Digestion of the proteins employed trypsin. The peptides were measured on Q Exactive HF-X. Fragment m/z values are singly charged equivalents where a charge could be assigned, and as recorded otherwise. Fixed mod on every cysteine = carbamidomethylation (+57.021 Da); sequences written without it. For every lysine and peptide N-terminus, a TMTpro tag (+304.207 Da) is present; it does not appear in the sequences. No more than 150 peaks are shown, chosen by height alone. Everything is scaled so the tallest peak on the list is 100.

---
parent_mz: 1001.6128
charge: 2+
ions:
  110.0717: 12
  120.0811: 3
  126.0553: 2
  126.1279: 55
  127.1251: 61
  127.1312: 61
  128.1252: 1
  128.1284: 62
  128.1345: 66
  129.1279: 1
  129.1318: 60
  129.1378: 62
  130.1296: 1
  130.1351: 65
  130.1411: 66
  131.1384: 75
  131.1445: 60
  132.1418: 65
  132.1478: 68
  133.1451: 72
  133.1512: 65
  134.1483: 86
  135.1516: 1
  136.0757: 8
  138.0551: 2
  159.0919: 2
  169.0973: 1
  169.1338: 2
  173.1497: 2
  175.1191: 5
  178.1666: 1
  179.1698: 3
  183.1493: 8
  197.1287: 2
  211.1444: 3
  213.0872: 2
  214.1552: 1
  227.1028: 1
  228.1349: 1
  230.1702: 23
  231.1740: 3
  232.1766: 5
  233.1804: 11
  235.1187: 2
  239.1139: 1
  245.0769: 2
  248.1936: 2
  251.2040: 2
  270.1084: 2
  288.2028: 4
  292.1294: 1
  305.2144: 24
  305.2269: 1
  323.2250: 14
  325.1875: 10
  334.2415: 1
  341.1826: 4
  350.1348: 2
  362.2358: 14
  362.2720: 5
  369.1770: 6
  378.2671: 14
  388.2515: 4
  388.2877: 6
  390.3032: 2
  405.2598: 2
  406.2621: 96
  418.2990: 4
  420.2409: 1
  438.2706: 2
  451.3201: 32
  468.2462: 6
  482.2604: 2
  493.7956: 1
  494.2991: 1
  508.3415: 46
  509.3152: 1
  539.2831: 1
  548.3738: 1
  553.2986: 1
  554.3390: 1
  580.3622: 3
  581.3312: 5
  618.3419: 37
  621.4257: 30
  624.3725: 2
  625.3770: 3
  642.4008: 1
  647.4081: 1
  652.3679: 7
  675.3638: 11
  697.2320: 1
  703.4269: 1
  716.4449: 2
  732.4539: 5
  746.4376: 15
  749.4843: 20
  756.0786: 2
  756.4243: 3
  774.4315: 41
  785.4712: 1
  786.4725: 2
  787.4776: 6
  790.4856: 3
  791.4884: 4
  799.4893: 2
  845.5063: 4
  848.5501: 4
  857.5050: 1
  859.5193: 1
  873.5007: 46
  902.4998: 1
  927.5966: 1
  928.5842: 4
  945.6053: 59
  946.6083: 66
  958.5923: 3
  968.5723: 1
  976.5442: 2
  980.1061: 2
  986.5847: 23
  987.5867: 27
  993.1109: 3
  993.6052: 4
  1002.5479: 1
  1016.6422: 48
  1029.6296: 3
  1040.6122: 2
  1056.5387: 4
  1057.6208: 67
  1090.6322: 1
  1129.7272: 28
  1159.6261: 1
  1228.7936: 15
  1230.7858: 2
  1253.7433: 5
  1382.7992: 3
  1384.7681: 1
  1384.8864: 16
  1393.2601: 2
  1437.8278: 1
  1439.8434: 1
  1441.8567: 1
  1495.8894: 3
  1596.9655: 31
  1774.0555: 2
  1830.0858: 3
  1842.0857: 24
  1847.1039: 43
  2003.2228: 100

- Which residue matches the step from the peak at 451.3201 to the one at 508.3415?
  A difference of 57.0214 is observed; it matches glycine (G), residue mass 57.0215.

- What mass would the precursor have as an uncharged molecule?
  With 1.00728 as the proton mass, (m/z − 1.00728) × 2 = 2001.211 Da.

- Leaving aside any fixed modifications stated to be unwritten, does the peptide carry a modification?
  Yes, record deamidation on N3.

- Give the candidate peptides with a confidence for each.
  TPN[Deamidated]GVVLAPVQLGK
Match probability: 98%

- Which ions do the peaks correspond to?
  451.3201 → y1
508.3415 → y2
621.4257 → y3
749.4843 → y4
848.5501 → y5
945.6053 → y6
1016.6422 → y7
1129.7272 → y8
1228.7936 → y9
1384.8864 → y11
1596.9655 → y13
406.2621 → b1
618.3419 → b3
675.3638 → b4
774.4315 → b5
873.5007 → b6
986.5847 → b7
1057.6208 → b8
1253.7433 → b10
732.4539 → y4-NH3
928.5842 → y6-NH3
756.4243 → b5-H2O
968.5723 → b7-H2O
378.2671 → a1
746.4376 → a5
845.5063 → a6
958.5923 → a7
1029.6296 → a8
169.0973 → internal-AP
169.1338 → internal-PV-CO
197.1287 → internal-PV
213.0872 → internal-PN[Deamidated]
228.1349 → internal-VQ
270.1084 → internal-PN[Deamidated]G
325.1875 → internal-PVQ
369.1770 → internal-PN[Deamidated]GV
438.2706 → internal-PVQL
468.2462 → internal-PN[Deamidated]GVV
581.3312 → internal-PN[Deamidated]GVVL
305.2144 → whole tag
126.1279 → reporter ion
127.1251 → reporter ion
127.1312 → reporter ion
128.1252 → reporter ion
128.1284 → reporter ion
128.1345 → reporter ion
129.1279 → reporter ion
129.1318 → reporter ion
129.1378 → reporter ion
130.1296 → reporter ion
130.1351 → reporter ion
130.1411 → reporter ion
131.1384 → reporter ion
131.1445 → reporter ion
132.1418 → reporter ion
132.1478 → reporter ion
133.1451 → reporter ion
133.1512 → reporter ion
134.1483 → reporter ion
135.1516 → reporter ion
946.6083 → y6 iso1
987.5867 → b7 iso1

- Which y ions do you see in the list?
  y1, y2, y3, y4, y5, y6, y7, y8, y9, y11 and y13.

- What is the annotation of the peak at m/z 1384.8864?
  m/z 1384.8864: y11, the last 11 residues (GVVLAPVQLGK), charge 1+.

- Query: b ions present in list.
  b1, b3, b4, b5, b6, b7, b8 and b10.

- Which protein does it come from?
  Dynein heavy chain, cytosolic (DYNC1H1, A0A9F3QUA9), residues 2646 to 2659.